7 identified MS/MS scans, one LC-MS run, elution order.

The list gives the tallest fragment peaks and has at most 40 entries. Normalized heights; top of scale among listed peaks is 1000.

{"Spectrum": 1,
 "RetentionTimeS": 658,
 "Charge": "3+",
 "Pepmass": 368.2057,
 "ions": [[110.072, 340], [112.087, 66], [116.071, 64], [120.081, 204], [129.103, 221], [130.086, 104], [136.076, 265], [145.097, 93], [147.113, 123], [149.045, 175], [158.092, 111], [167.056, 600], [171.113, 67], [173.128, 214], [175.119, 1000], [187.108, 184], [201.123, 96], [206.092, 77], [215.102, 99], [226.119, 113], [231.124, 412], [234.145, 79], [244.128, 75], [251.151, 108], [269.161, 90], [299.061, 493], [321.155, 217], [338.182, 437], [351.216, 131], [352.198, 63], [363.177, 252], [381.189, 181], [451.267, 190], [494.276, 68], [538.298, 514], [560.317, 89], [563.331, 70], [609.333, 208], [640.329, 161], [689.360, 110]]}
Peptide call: DKHLASLYR, probability 0.99
Modified residues: none
Precursor error: +2.0 ppm
Explained intensity: 55%
Bonds covered: 7 of 8
Protein's organism: Chlamydomonas reinhardtii
Peak annotations:
- 175.119: y1 +R
- 338.182: y2 +Y
- 451.267: y3 +L
- 538.298: y4 +S
- 609.333: y5 +A
- 244.128: b2 +DK
- 381.189: b3 +H
- 494.276: b4 +L
- 158.092: y1-NH3
- 321.155: y2-NH3
- 226.119: b2-H2O
- 363.177: b3-H2O
- 173.128: int. SL-CO
- 201.123: int. SL
- 251.151: int. HL
- 110.072: imm. H
- 112.087: imm. R-NH3
- 136.076: imm. Y

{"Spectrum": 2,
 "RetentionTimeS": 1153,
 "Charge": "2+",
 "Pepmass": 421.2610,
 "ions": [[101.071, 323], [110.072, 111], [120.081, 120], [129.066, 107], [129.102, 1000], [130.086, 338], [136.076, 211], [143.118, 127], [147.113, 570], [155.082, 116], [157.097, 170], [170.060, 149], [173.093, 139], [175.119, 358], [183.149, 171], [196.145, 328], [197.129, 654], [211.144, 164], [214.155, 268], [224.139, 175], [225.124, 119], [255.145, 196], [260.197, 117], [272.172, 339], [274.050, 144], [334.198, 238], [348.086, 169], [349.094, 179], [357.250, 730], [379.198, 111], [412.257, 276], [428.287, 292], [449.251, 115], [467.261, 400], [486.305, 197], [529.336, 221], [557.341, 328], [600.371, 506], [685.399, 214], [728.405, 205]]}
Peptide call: QLATAPLK, probability 0.99
Modified residues: none
Precursor error: +0.6 ppm
Explained intensity: 55%
Bonds covered: 6 of 7
Protein's organism: Chlamydomonas reinhardtii
Peak annotations:
- 147.113: y1 +K
- 260.197: y2 +L
- 357.250: y3 +P
- 428.287: y4 +A
- 529.336: y5 +T
- 600.371: y6 +A
- 129.102: y1-H2O
- 130.086: y1-NH3
- 224.139: b2-H2O
- 225.124: b2-NH3
- 467.261: b5-H2O
- 101.071: a1
- 214.155: a2
- 412.257: p-H2O++
- 155.082: int. AT-H2O
- 173.093: int. AT
- 183.149: int. PL-CO
- 211.144: int. PL

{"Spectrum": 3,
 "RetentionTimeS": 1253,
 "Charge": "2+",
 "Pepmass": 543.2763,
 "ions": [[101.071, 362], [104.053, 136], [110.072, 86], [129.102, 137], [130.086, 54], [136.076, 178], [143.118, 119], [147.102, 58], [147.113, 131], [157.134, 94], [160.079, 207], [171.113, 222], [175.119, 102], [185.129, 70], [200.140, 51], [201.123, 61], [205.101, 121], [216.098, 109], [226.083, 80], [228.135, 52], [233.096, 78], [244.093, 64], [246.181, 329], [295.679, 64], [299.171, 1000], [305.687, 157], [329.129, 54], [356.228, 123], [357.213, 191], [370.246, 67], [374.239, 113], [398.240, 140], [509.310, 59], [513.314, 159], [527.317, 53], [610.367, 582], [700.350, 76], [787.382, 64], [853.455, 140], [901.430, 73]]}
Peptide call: MTNEPPAGLR, probability 0.90
Modified residues: none
Precursor error: +4.2 ppm
Explained intensity: 25%
Bonds covered: 4 of 9
Protein's organism: Chlamydomonas reinhardtii
Peak annotations:
- 175.119: y1 +R
- 513.314: y5
- 610.367: y6 +P
- 305.687: y6++
- 853.455: y8 +NE
- 233.096: b2 +MT
- 329.129: b3-H2O
- 205.101: a2
- 104.053: imm. M

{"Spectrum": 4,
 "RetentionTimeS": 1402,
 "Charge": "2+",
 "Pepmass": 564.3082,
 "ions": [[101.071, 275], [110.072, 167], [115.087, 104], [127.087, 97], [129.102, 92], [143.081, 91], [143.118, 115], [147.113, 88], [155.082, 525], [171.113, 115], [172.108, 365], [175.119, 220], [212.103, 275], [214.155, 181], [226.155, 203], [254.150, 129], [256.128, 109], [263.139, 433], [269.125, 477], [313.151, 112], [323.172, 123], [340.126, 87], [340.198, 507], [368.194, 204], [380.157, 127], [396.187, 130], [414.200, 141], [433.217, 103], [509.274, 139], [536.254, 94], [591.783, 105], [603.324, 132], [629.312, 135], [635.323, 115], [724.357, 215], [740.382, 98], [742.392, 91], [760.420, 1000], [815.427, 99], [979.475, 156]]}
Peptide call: GGPGVPNTTISK, probability 0.90
Modified residues: none
Precursor error: +3.2 ppm
Explained intensity: 38%
Bonds covered: 4 of 11
Protein's organism: Chlamydomonas reinhardtii
Peak annotations:
- 147.113: y1 +K
- 760.420: y7
- 212.103: b3 +GGP
- 269.125: b4 +G
- 368.194: b5 +V
- 129.102: y1-H2O
- 340.198: a5
- 254.150: int. PGV
- 313.151: int. PNT
- 414.200: int. PNTT

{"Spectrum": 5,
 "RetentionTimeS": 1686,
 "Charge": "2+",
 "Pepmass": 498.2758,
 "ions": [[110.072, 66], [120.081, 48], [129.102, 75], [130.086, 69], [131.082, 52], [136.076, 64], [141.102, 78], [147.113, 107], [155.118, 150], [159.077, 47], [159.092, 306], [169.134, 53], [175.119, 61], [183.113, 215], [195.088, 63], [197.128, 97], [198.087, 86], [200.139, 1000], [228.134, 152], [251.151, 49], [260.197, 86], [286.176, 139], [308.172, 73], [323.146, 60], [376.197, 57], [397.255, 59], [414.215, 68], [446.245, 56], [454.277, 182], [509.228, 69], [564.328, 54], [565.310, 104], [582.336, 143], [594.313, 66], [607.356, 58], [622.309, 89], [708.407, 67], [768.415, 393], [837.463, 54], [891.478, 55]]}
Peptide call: NLWQGHLK, probability 0.99
Modified residues: none
Precursor error: +2.2 ppm
Explained intensity: 67%
Bonds covered: 6 of 7
Protein's organism: Chlamydomonas reinhardtii
Peak annotations:
- 147.113: y1 +K
- 260.197: y2 +L
- 397.255: y3 +H
- 454.277: y4 +G
- 582.336: y5 +Q
- 768.415: y6 +W
- 228.134: b2 +NL
- 414.215: b3 +W
- 129.102: y1-H2O
- 130.086: y1-NH3
- 565.310: y5-NH3
- 376.197: y6-NH3++
- 200.139: a2
- 195.088: int. GH
- 251.151: int. HL
- 308.172: int. GHL
- 323.146: int. QGH
- 509.228: int. WQGH
- 110.072: imm. H
- 159.092: imm. W

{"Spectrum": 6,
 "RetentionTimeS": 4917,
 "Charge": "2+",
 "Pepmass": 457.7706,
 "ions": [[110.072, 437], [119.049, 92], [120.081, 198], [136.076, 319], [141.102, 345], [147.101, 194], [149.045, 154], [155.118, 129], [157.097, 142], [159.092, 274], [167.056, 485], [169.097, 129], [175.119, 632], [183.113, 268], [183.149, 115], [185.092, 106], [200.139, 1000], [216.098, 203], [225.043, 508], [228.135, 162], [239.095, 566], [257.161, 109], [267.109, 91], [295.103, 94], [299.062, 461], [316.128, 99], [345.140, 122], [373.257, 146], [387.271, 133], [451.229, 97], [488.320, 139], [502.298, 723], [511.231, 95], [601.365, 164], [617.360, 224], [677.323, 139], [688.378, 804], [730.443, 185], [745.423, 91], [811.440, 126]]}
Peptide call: EALVDLVR, probability 0.98
Modified residues: none
Precursor error: +3.7 ppm
Explained intensity: 17%
Bonds covered: 4 of 7
Protein's organism: Chlamydomonas reinhardtii
Peak annotations:
- 175.119: y1 +R
- 387.271: y3 +LV
- 502.298: y4 +D
- 601.365: y5 +V
- 257.161: y2-NH3

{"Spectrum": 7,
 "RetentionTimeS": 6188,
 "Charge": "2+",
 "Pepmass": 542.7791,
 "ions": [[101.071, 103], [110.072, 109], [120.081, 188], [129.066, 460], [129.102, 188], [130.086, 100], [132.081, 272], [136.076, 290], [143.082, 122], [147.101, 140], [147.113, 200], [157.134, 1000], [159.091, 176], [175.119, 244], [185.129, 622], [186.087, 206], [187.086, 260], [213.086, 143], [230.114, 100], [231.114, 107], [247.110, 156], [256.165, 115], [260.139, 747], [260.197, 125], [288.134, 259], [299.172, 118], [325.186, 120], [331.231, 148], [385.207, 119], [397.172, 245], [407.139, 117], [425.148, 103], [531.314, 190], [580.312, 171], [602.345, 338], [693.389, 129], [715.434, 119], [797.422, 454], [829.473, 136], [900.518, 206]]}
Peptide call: TWYC[Carbamidomethyl]TLLK, probability 0.90
Modified residues: carbamidomethylation on C4
Precursor error: +1.2 ppm
Explained intensity: 30%
Bonds covered: 3 of 7
Protein's organism: Chlamydomonas reinhardtii
Peak annotations:
- 147.113: y1 +K
- 260.197: y2 +L
- 797.422: y6
- 288.134: b2 +TW
- 129.102: y1-H2O
- 130.086: y1-NH3
- 260.139: a2
- 407.139: int. YC[Carbamidomethyl]T-H2O
- 425.148: int. YC[Carbamidomethyl]T
- 136.076: imm. Y
- 159.091: imm. W
Probably co-isolated: ALANLAAELAK/2 at m/z 542.82, with b2 185.129, b3 256.165, y3 331.231, y5 531.314, y7 715.434, y8 829.473, y9 900.518

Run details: Sample organism: Chlamydomonas reinhardtii. The sample: strain: 21gr (CC-1690, mt+); genotype: wild type; material: cilia. The peptides result from digestion with trypsin. Spectra from Q Exactive HF, fragmentation method HCD.